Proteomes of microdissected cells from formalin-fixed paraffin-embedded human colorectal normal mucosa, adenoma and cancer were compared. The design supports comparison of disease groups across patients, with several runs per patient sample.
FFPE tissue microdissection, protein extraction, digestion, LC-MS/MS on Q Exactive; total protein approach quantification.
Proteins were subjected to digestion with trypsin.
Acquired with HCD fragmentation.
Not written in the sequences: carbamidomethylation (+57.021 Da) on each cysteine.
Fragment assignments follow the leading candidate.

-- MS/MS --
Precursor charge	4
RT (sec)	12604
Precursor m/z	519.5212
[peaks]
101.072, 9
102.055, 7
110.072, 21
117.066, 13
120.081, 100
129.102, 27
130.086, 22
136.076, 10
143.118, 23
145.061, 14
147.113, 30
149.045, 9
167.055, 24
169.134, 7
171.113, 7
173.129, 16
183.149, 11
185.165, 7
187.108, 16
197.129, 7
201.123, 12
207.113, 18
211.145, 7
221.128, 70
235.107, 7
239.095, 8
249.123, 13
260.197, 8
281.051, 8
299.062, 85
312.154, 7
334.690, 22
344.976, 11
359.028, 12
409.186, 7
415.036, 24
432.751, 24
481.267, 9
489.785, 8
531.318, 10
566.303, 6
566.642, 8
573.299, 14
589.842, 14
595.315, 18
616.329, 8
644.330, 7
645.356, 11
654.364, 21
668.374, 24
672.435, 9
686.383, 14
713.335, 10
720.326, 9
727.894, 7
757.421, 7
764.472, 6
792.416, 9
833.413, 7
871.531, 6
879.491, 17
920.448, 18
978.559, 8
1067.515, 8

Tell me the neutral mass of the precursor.
Result 2074.056 Da; calc: (m/z − 1.00728) × 4.

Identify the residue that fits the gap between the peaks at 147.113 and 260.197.
Difference 113.084, in line with leucine or isoleucine (L/I) (residue mass 113.084).

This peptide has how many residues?
Residues: 19.

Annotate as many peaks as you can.
147.113: y1 +K; 260.197: y2 +I; 531.318: y5 +GDV; 668.374: y6 +H; 334.690: y6++; 432.751: y8++ +PV; 792.416: y14++; 566.303: y15+++ +L; 595.315: y16+++ +S; 145.061: b2 +GS; 129.102: y1-H2O; 130.086: y1-NH3; 117.066: a2; 312.154: int(DPV); 409.186: int(VHGD); 110.072: Imm-H; 120.081: Imm-F; 566.642: y15+++ M+1

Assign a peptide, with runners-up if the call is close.
- GSFSLSVRDFDPVHGDVIK (0.99)

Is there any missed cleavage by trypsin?
1, located after R8.

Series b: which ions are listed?
b2.

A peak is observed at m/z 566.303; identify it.
m/z 566.303 corresponds to y15+++, i.e. the last 15 residues (LSVRDFDPVHGDVIK), charge 3+.